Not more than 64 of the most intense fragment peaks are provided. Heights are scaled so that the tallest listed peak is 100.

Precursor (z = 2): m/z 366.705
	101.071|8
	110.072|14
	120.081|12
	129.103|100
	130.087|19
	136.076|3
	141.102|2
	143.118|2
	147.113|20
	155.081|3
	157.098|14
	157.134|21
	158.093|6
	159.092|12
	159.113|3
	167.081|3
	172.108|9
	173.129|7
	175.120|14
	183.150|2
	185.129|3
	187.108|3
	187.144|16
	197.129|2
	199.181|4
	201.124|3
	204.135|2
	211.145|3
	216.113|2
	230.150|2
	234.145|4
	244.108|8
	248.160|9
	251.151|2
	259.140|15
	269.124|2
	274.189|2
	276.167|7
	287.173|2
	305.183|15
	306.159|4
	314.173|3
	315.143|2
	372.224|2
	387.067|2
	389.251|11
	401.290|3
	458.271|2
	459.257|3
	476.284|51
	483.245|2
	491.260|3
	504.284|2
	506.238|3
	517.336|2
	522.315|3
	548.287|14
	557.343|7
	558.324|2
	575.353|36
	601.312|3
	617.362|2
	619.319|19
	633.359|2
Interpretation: LAGWGTK (confidence 99%)
Modifications: none; Calculated monoisotopic mass: 731.3966 Da; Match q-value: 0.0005; Taxon: Neurospora crassa
Fragment matches:
mz,ion
129.10,y1-H2O
130.09,y1-NH3
147.11,y1
157.13,a2
159.09,immonium W
185.13,b2
230.15,y2-H2O
248.16,y2
287.17,y3-H2O
305.18,y3
315.14,internal-AGW
491.26,y4
548.29,y5
601.31,y6-H2O
619.32,y6

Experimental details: organism=Neurospora crassa. Conditions of this sample: strain: FGSC 2489; genotype: wild type; medium: Vogel's salts, pre-grown on 2% sucrose; treatment: D-xylose; dose: 2 mM; time: 2 minute. The proteins were cleaved with trypsin. MS/MS acquired on Q Exactive.